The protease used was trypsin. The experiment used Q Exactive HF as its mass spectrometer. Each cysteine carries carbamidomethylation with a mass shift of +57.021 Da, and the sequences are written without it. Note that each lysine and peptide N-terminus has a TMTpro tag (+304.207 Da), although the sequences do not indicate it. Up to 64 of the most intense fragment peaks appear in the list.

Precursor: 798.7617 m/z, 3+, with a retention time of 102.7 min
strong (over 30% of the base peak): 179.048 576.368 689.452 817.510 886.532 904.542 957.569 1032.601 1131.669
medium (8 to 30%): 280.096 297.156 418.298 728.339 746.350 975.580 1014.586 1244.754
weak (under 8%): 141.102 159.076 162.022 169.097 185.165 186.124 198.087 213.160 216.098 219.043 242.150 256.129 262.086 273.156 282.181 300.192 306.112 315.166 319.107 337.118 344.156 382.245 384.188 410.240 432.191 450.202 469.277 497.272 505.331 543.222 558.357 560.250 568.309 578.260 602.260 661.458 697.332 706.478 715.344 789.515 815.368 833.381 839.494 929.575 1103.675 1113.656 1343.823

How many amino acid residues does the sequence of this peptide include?
The peptide has 21 residues.

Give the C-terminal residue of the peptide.
The residue is cysteine (C).

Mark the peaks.
179.048: y1 | 280.096: y2 | 337.118: y3 | 450.202: y4 | 578.260: y5 | 746.350: y7 | 833.381: y8 | 418.298: b1 | 505.331: b2 | 576.368: b3 | 689.452: b4 | 817.510: b5 | 904.542: b6 | 975.580: b7 | 1032.601: b8 | 1131.669: b9 | 1244.754: b10 | 1343.823: b11 | 262.086: y2-H2O | 319.107: y3-H2O | 432.191: y4-H2O | 560.250: y5-H2O | 728.339: y7-H2O | 815.368: y8-H2O | 558.357: b3-H2O | 886.532: b6-H2O | 957.569: b7-H2O | 1014.586: b8-H2O | 1113.656: b9-H2O | 661.458: a4 | 789.515: a5 | 1103.675: a9 | 141.102: internal PA-CO | 159.076: internal SA | 169.097: internal PA | 185.165: internal VI-CO | 198.087: internal QS-H2O | 213.160: internal VI | 216.098: internal QS | 242.150: internal LQ | 256.129: internal SPA | 282.181: internal IVS-H2O | 297.156: internal PAQ | 300.192: internal IVS | 306.112: internal SMS | 315.166: internal SAGV | 344.156: internal QSAG | 384.188: internal SPAQ | 410.240: internal PAQL | 568.309: internal PAQLGT

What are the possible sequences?
ISALQSAGVIVSMSPAQLGTC
Certainty: 99%
Other possibilities: n/a

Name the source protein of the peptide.
Succinate--CoA ligase [ADP/GDP-forming] subunit alpha, mitochondrial (Suclg1, P13086), residues 315 to 335.

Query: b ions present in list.
b1, b2, b3, b4, b5, b6, b7, b8, b9, b10 and b11.

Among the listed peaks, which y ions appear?
y1, y2, y3, y4, y5, y7 and y8.

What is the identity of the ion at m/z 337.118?
m/z 337.118 is identified as y3, representing the last 3 residues (GTC), charge 1+.